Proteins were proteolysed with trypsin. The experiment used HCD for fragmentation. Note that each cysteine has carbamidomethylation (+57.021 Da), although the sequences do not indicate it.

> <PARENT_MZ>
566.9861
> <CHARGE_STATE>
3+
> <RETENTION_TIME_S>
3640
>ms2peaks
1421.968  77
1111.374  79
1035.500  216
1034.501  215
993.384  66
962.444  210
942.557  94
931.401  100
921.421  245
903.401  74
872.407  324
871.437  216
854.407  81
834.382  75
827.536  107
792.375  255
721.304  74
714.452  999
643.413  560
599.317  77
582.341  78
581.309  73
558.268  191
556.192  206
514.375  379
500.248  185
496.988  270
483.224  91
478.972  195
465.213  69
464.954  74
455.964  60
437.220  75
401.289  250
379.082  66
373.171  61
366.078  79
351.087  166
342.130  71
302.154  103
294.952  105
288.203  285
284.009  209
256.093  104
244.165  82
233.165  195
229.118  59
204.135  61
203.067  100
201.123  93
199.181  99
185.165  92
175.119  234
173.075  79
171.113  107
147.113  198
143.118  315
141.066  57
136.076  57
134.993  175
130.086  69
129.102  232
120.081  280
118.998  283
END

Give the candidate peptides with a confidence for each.
QNGTVVGTDIAELLLR
Certainty: 99%
Runners-up: n/a

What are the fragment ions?
175.119 is y1, 288.203 is y2, 401.289 is y3, 514.375 is y4, 643.413 is y5, 714.452 is y6, 827.536 is y7, 942.557 is y8, 500.248 is b5, 599.317 is b6, 872.407 is b9, 483.224 is b5-NH3, 581.309 is b6-H2O, 854.407 is b9-H2O, 373.171 is internal VGTD